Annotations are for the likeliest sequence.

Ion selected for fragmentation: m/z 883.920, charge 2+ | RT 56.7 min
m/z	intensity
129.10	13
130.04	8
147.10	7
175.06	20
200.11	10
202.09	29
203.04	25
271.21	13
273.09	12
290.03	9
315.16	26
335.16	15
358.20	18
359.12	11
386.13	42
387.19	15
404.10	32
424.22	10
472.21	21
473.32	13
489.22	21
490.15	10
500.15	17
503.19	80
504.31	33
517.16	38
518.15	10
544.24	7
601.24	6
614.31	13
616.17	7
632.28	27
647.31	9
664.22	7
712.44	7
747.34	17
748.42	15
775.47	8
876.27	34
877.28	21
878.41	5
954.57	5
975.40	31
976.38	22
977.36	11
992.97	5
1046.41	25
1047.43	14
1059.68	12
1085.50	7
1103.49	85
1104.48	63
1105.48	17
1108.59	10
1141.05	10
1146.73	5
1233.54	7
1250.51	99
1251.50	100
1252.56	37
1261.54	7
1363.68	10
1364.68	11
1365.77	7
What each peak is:
- 147.10: y1 +K
- 335.16: y3 +ST
- 503.19: y5 +PA
- 632.28: y6 +E
- 747.34: y7 +D
- 876.27: y8 +E
- 975.40: y9 +V
- 1046.41: y10 +A
- 1103.49: y11 +G
- 1250.51: y12 +F
- 1363.68: y13 +I
- 203.04: b2 +MA
- 290.03: b3 +S
- 404.10: b4 +N
- 517.16: b5 +I
- 664.22: b6 +F
- 129.10: y1-H2O
- 614.31: y6-H2O
- 1085.50: y11-H2O
- 1233.54: y12-NH3
- 386.13: b4-H2O
- 500.15: b5-NH3
- 647.31: b6-NH3
- 775.47: b8-NH3
- 175.06: a2
- 489.22: a5
- 387.19: b4-H2O iso1
- 504.31: y5 iso1
- 518.15: b5 iso1
- 877.28: y8 iso1
- 976.38: y9 iso1
- 1047.43: y10 iso1
- 1104.48: y11 iso1
Peptide: MASNIFGAVEDEPASTK
Assignment confidence: firm, 99%
Close rivals: -
Mods: none
Elemental formula: C75H119N19O28S
Calculated monoisotopic mass: 1765.8193 Da
Backbone bonds with an ion: 13 of 16
Protein match: HN1 protein (XELAEV_18044054mg, A0A974H3G8)
Position in protein: 48-64
Taxon: Xenopus laevis
Precursor neutral mass: 1765.825 Da
Order taken from the database: M1-A2, P13-A14, S15-T16

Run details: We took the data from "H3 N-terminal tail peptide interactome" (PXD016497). The sample analysed here came from Xenopus laevis. Sample details: material: egg extract; extract: biotinylated H3.3 N-terminal tail peptide pull-down, streptavidin beads. The digest was prepared with trypsin. Spectra were acquired by HCD fragmentation; the instrument was Orbitrap Fusion. Fragment m/z values are accurate only to about 0.5.